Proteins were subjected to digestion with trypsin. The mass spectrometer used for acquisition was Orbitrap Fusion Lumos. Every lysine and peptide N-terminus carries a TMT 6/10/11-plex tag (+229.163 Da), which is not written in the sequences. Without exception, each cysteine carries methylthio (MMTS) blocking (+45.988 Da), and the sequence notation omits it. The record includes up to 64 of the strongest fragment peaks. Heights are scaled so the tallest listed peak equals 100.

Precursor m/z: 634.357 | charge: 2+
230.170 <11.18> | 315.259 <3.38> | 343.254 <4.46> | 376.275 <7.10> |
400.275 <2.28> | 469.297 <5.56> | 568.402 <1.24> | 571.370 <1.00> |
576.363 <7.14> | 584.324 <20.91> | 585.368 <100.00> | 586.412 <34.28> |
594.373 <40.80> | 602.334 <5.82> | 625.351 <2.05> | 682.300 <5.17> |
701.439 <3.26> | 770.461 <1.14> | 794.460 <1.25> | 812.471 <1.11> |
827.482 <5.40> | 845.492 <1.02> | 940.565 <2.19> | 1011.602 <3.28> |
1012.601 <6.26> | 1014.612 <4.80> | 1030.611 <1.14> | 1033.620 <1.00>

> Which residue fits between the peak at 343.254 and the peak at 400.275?
With a residue mass of 57.021, glycine (G) matches the gap of 57.021.

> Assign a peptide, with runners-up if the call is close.
IGS[Phospho]DPLK
P(correct): 0.99
Alternative assignments: nothing close

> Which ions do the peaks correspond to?
230.170 cleaved tag, 315.259 a1, 343.254 b1, 376.275 y1, 400.275 b2, 469.297 b3-H3PO4, 568.402 y3-H2O, 584.324 b4-H3PO4, 585.368 precursor-H3PO4++, 586.412 y3, 625.351 precursor-H2O++, 682.300 b4, 701.439 y4, 770.461 y5-H3PO4, 794.460 b6-H3PO4, 827.482 y6-H3PO4